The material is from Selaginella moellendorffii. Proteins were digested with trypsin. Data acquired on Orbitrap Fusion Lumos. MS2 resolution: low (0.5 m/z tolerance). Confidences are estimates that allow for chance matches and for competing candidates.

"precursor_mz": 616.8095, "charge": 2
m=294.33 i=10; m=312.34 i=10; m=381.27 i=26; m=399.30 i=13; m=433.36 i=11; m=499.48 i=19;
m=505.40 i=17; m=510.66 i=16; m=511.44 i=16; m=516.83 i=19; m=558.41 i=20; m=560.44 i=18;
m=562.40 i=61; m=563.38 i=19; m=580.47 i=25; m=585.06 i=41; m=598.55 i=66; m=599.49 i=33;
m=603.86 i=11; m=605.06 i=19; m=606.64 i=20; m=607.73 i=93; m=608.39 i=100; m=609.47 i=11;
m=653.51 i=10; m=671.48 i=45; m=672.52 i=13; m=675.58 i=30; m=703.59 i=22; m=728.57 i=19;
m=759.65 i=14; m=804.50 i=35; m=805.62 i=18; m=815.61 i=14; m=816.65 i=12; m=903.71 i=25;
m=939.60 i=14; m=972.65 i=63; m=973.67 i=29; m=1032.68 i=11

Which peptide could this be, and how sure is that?
SLEVEIGSADGR (prob. 99%)

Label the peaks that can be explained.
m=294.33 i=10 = none; m=312.34 i=10 = b3-H2O; m=381.27 i=26 = none; m=399.30 i=13 = none; m=433.36 i=11 = none; m=499.48 i=19 = none;
m=505.40 i=17 = y5; m=510.66 i=16 = none; m=511.44 i=16 = none; m=516.83 i=19 = y10^2; m=558.41 i=20 = b5; m=560.44 i=18 = none;
m=562.40 i=61 = y6; m=563.38 i=19 = y6 iso1; m=580.47 i=25 = none; m=585.06 i=41 = none; m=598.55 i=66 = none; m=599.49 i=33 = none;
m=603.86 i=11 = none; m=605.06 i=19 = none; m=606.64 i=20 = none; m=607.73 i=93 = p-H2O^2; m=608.39 i=100 = none; m=609.47 i=11 = none;
m=653.51 i=10 = b6-H2O; m=671.48 i=45 = b6; m=672.52 i=13 = b6 iso1; m=675.58 i=30 = y7; m=703.59 i=22 = none; m=728.57 i=19 = b7;
m=759.65 i=14 = none; m=804.50 i=35 = y8; m=805.62 i=18 = y8 iso1; m=815.61 i=14 = b8; m=816.65 i=12 = none; m=903.71 i=25 = y9;
m=939.60 i=14 = none; m=972.65 i=63 = none; m=973.67 i=29 = none; m=1032.68 i=11 = y10

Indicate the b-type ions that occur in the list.
b5, b6, b7 and b8.

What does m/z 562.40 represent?
At m/z 562.40 the ion is y6, which denotes the last 6 residues (GSADGR), charge 1+.